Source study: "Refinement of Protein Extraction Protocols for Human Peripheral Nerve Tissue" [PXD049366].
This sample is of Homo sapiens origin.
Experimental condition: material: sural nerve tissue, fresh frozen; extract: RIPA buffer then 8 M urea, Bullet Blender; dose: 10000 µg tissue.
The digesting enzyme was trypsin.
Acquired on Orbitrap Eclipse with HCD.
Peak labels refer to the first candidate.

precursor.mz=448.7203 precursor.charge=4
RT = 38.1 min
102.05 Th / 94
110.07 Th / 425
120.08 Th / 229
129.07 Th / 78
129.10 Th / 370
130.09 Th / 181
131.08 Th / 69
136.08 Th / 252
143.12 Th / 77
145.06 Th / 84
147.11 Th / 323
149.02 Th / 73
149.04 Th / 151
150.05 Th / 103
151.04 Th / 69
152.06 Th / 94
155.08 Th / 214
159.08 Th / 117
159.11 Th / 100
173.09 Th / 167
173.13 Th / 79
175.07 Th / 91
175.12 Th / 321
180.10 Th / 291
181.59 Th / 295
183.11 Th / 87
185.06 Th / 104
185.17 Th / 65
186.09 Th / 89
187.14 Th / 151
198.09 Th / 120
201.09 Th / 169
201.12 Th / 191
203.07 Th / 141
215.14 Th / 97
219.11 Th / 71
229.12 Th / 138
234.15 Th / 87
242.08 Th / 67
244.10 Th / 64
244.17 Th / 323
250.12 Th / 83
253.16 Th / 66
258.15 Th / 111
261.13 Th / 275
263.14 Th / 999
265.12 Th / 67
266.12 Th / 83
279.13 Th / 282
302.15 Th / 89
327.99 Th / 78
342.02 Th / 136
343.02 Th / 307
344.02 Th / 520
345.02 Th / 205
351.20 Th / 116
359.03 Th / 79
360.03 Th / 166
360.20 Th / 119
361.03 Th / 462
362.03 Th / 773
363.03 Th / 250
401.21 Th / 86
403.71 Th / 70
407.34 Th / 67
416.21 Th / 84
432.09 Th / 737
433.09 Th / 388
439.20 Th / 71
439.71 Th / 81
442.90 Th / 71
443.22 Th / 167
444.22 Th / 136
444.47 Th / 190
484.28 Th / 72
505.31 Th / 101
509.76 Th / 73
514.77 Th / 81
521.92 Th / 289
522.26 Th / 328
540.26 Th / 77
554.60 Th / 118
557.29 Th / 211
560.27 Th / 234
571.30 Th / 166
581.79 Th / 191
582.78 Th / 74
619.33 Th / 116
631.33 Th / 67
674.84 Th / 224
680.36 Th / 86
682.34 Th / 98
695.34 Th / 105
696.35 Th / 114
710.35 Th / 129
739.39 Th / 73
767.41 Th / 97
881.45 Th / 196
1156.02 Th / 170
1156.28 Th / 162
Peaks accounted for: 175.12 is y1 +R, 505.31 is y4 +TTK, 253.16 is y4++, 767.41 is y6 +FD, 881.45 is y7 +N, 509.76 is y8++ +H, 581.79 is y10++ +GS, 631.33 is y11++ +V, 674.84 is y12++ +S, 710.35 is y13++ +A, 521.92 is y15+++ +GS, 560.27 is y16+++ +D, 229.12 is b2 +LD, 444.22 is b5 +GSA, 201.12 is a2, 258.15 is a3, 444.47 is prec-NH3++++, 110.07 is immonium H, 120.08 is immonium F, 522.26 is y15+++ 13C
Peptide: LDGSASVGSHNFDTTKR - firm, 99%
Mods: none; Molecular formula: C74H118N24O28; Monoisotopic mass: 1790.8547 Da; Explained intensity: 21%; Source protein: Collagen alpha-1(VI) chain (COL6A1, P12109); Species: Homo sapiens; Termini: one end was not made by the enzyme